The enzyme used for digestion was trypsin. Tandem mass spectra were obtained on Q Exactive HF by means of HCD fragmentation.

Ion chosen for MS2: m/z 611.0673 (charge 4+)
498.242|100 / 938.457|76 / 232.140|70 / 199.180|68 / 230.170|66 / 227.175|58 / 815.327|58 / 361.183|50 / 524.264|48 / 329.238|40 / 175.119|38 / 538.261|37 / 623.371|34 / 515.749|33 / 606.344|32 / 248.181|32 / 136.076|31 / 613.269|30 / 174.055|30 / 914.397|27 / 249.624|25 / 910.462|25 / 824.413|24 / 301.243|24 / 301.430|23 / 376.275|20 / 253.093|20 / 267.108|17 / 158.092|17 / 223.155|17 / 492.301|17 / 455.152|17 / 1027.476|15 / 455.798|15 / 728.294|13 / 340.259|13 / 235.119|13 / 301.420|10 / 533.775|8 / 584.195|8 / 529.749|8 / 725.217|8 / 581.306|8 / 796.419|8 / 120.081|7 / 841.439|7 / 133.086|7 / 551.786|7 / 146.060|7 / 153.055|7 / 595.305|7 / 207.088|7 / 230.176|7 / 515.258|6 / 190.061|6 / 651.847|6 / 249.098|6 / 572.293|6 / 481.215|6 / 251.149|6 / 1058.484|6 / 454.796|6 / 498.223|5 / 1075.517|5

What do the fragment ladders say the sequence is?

Precursor neutral mass is 2440.240 Da (m/z 611.0673, charge state 4+).

The y ladder begins at 19.018 (water plus a proton) and is read from the C-terminus:
y1 175.119: +156.101 = R
y2 232.140: +57.021 = G
y3 361.183: +129.043 = E
y4 498.242: +137.059 = H
y5 613.269: +115.027 = D
y6 728.294: +115.025 = D
y7 815.327: +87.033 = S
y8 914.397: +99.070 = V
y9 1027.476: +113.079 = L/I
Between the last y ion and the whole peptide (MH+): 1413.77 = residues left unassigned

b ladder as read from the N-terminus, with a proton (1.007) as the base:
b1 329.238: +328.231 = V with the terminal +229.16
b2 492.301: +163.063 = Y
b3 606.344: +114.043 = N
b(n) 824.413: +218.069 = a gap consistent with A + M(+15.99), or M + S
b(n) 938.457: +114.044 = N
b(n) 1075.517: +137.060 = H

From b 1075.517, y 1027.476 and the neutral mass: 339.26 = residues left unassigned

From these steps alone: [TMT6plex]-VYN(218.069 Da)NH(339.26 Da)LVSDDHEGR. Each L may be isoleucine.

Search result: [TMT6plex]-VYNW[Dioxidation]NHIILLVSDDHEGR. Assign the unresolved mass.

W[Dioxidation] accounts for the 218.069 gap (calc. 218.069).
IIL accounts for the 339.26 gap (calc. 339.252).
Total: 2440.234 Da calculated, 2440.240 Da from the precursor.

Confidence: highly likely
Peaks accounted for:
* 175.119 = y1
* 232.140 = y2
* 361.183 = y3
* 498.242 = y4
* 249.624 = y4²⁺
* 613.269 = y5
* 728.294 = y6
* 815.327 = y7
* 914.397 = y8
* 1027.476 = y9
* 329.238 = b1
* 492.301 = b2
* 606.344 = b3
* 824.413 = b4
* 938.457 = b5
* 1075.517 = b6
* 538.261 = b6²⁺
* 158.092 = y1-NH3
* 481.215 = y4-NH3
* 1058.484 = b6-NH3
* 529.749 = b6-NH3²⁺
* 301.243 = a1
* 796.419 = a4
* 910.462 = a5
* 199.180 = int II-CO
* 223.155 = int HI-CO
* 227.175 = int II
* 249.098 = int HE-H2O
* 251.149 = int HI
* 253.093 = int DH
* 267.108 = int HE
* 340.259 = int IIL
* 455.152 = int SDDH
* 136.076 = imm. Y
* 230.170 = whole tag